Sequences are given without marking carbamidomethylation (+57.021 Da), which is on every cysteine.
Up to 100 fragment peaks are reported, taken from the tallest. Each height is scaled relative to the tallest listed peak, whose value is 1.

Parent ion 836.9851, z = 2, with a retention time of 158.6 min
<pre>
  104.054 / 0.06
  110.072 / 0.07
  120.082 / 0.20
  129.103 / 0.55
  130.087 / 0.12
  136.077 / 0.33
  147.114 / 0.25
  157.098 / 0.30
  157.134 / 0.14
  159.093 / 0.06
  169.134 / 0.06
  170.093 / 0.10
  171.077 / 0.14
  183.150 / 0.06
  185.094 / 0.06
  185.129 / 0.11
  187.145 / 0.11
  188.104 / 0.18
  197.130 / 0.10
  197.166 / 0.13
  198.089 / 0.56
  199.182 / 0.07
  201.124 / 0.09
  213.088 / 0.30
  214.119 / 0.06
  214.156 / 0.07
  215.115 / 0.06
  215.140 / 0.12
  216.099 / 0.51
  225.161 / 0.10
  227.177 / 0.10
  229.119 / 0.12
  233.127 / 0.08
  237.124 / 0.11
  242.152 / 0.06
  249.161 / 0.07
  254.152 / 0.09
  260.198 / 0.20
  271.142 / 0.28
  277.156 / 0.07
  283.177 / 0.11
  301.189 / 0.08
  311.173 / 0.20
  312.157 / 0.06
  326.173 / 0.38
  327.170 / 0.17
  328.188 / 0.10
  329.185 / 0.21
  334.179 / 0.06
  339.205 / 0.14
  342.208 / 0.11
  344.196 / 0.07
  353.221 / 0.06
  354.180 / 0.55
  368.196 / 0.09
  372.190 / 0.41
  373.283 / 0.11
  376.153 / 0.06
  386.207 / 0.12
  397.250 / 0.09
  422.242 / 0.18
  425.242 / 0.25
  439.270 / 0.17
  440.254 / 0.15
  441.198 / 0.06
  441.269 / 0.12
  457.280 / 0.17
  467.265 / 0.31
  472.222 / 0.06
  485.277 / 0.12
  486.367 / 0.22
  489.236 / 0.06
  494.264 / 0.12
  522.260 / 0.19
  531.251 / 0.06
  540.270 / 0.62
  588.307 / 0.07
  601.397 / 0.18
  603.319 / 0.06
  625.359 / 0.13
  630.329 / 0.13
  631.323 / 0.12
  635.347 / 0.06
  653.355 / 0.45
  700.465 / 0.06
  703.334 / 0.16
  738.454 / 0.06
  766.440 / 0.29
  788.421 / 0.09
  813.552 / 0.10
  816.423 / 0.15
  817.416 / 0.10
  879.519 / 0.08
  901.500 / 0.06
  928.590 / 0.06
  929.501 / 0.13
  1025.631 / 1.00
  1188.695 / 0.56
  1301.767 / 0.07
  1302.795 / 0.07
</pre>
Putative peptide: GVNTLYPDLVDIIIK
Confidence: near certain
Modified residues: none
Formula: C78H129N17O23
Precursor error: +6.5 ppm
Explained intensity: 51%
Cleavages seen: 12 of 14
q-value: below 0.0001
Protein's organism: Candida albicans
Neutral mass: 1671.956 Da
Order taken from the database: G1-V2, P7-D8
Fragment matches: 129.103 -> a2, 130.087 -> y1-NH3, 136.077 -> imm Y, 147.114 -> y1, 157.098 -> b2, 260.198 -> y2, 271.142 -> b3, 311.173 -> int NTL-H2O, 326.173 -> int PDL, 328.188 -> int DLV, 329.185 -> int NTL, 342.208 -> int DII, 344.196 -> a4, 354.180 -> b4-H2O, 372.190 -> b4, 373.283 -> y3, 376.153 -> int YPD, 425.242 -> int PDLV, 457.280 -> a5, 467.265 -> b5-H2O, 485.277 -> b5, 486.367 -> y4, 489.236 -> int LYPD, 540.270 -> int PDLVD, 601.397 -> y5, 630.329 -> b6-H2O, 653.355 -> int PDLVDI, 700.465 -> y6, 813.552 -> y7, 1025.631 -> y9, 1188.695 -> y10

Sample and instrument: Derived from Candida albicans. Protease for the digest: trypsin. Instrument: LTQ Orbitrap Elite (fragmentation by HCD).